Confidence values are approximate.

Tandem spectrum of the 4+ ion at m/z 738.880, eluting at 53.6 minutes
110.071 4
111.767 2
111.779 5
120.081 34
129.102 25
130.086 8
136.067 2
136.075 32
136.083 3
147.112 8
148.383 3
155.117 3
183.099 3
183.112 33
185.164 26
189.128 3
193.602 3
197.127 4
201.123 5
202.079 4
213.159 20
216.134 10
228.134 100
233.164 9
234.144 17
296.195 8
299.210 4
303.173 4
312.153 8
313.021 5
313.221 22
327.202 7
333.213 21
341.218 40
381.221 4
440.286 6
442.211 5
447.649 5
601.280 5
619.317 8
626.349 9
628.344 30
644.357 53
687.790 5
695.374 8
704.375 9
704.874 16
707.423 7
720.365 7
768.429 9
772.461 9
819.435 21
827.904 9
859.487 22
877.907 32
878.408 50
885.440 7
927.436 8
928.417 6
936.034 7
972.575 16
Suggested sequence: FIPDVKGAVLVC(cam)DMSSNFLSKPVDVSK - 90%
Mods: carbamidomethylation on C12 | Elemental formula: C132H214N32O40S2 | Calculated mass: 2951.5137 Da | Source protein: Phosphoserine aminotransferase (PSAT1, Q9Y617) | Species: Homo sapiens | Precursor neutral mass: 2951.491 Da
Explained peaks:
- 228.134: internal-GAV
- 644.357: y6
- 341.218: internal-GAVL
- 120.081: F immonium
- 129.102: y1-18
- 859.487: y8
- 333.213: y3
- 234.144: y2
- 972.575: y9
- 704.874: y13^2 isotope
- 216.134: y2-18
- 704.375: y13^2
- 772.461: y7
- 233.164: a2
- 626.349: y6-18
- 312.153: internal-PDV
- 695.374: y13-18^2
- 147.112: y1
- 130.086: y1-17

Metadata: This one is from Homo sapiens. Peptide fragmentation: HCD.